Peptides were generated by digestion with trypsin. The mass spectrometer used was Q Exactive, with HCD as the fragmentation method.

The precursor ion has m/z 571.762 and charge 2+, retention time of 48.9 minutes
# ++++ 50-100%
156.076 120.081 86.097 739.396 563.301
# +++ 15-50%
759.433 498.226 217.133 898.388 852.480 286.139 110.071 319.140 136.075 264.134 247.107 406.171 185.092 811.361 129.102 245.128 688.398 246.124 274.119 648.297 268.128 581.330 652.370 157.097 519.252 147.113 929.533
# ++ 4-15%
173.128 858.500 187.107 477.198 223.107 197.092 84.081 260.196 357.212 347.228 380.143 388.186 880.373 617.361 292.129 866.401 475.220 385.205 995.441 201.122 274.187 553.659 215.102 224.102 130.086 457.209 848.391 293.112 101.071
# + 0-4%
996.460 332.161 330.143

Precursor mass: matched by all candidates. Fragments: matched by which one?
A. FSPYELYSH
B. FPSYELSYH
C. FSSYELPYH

Select B (FPSYELSYH).

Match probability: 0.99
Ion assignments: 86.10 is Imm-L/I | 110.07 is Imm-H | 120.08 is Imm-F | 136.08 is Imm-Y | 156.08 is y_1 | 157.10 is internal PS-CO | 173.13 is internal LS-CO | 185.09 is internal PS | 201.12 is internal LS | 217.13 is a_2 | 245.13 is b_2 | 293.11 is internal YE | 319.14 is y_2 | 332.16 is b_3 | 380.14 is internal SYE | 406.17 is y_3 | 477.20 is internal PSYE | 498.23 is y_8²⁺ | 519.25 is y_4 | 648.30 is y_5 | 811.36 is y_6 | 880.37 is y_7-H2O | 898.39 is y_7 | 995.44 is y_8